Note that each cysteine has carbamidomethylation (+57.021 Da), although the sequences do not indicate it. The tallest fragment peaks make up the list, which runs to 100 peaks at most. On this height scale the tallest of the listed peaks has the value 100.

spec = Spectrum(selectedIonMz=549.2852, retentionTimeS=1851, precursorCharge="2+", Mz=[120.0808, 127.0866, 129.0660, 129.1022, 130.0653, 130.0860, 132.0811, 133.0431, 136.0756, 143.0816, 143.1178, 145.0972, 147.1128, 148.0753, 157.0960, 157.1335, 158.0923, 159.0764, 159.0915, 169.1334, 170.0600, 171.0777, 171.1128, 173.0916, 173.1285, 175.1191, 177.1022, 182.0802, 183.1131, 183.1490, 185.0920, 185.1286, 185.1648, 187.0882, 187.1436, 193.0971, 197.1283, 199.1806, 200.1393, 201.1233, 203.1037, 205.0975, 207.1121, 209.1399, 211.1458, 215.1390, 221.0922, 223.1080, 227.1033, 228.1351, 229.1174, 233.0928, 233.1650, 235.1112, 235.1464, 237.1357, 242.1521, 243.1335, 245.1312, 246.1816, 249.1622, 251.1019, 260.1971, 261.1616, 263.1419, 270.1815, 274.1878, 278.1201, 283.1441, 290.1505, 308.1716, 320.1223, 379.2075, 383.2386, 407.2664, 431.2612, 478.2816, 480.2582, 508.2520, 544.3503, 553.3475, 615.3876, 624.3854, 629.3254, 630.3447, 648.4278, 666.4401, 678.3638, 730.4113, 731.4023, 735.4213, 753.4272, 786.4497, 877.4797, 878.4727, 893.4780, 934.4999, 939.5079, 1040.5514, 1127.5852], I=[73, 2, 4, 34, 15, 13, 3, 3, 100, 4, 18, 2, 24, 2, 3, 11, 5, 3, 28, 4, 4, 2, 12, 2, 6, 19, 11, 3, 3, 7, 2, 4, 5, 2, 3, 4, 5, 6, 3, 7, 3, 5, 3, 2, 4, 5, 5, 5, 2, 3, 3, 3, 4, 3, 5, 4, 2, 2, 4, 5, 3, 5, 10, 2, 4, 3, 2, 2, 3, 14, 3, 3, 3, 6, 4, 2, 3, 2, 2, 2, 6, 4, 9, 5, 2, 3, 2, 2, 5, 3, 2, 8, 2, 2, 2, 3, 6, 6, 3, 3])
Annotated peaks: imm Y = 136.0756; imm F = 120.0808; y_1-18 = 129.1022; y_1 = 147.1128; y_1-17 = 130.0860; y_9 = 934.4999; b_2 = 221.0922; y_7 = 730.4113; y_2 = 246.1816; a_2 = 193.0971; y_6 = 615.3876; GFD internal = 320.1223; y_5 = 544.3503; y_4 = 431.2612; y_8 = 877.4797
Peptide: YGFDALNAVK (confident)
PTMs: none; Calculated monoisotopic mass: 1096.5553 Da; Explained intensity: 41%; Cleavages seen: 8 of 9; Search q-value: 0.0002; Measured neutral mass: 1096.556 Da; Order not shown by the fragments: N7-A8

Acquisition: For digestion, trypsin was used. Instrument used: Q Exactive HF. Fragmentation used: HCD.